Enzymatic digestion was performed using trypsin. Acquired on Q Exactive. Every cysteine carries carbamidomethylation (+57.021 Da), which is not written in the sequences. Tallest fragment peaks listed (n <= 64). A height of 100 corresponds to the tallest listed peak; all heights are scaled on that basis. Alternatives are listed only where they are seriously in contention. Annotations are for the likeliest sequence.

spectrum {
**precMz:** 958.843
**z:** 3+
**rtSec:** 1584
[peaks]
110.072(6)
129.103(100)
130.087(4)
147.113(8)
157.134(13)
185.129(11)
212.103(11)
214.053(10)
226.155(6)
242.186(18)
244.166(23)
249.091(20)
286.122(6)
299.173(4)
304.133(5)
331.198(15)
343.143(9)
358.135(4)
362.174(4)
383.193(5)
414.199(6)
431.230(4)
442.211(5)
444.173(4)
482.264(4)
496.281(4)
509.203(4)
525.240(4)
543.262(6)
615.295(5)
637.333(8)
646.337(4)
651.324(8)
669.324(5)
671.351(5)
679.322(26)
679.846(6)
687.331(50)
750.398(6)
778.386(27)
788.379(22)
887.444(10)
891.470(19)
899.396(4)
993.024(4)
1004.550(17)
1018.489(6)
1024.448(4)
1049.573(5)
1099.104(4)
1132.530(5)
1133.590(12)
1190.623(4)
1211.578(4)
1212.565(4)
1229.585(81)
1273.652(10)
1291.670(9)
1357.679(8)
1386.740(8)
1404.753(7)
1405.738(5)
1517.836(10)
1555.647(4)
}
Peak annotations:
110.07: immonium H
129.10: y1-H2O
130.09: y1-NH3
147.11: y1
157.13: a2
185.13: b2
212.10: internal PN
226.16: y2-H2O
242.19: internal LK
244.17: y2
299.17: b3
331.20: y3
343.14: internal PNM
358.14: internal NDQ
414.20: b4
442.21: internal PNMV
444.17: internal PGSDS
543.26: internal PNMVT
615.30: y12++
637.33: b12-H2O++
646.34: b12++
651.32: a6
669.32: y7-H2O
679.32: b6
687.33: y7
778.39: b7
788.38: y8
887.44: y9
891.47: b8
1004.55: b9
1018.49: y10
1132.53: y11
1133.59: b10
1190.62: b11
1211.58: y12-H2O
1212.57: y12-NH3
1229.59: y12
1273.65: b12-H2O
1291.67: b12
1357.68: y13
1386.74: b13-H2O
1404.75: b13
1517.84: b14
Best match: ALNDQHVLLEGTLLKPNMVTPGSDSPK
Probability correct: 99%
Modified residues: none | Elemental formula: C125H208N34O41S | Theoretical neutral mass: 2873.4957 Da | Bonds covered: 21 of 26 | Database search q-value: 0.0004 | Neutral mass: 2873.507 Da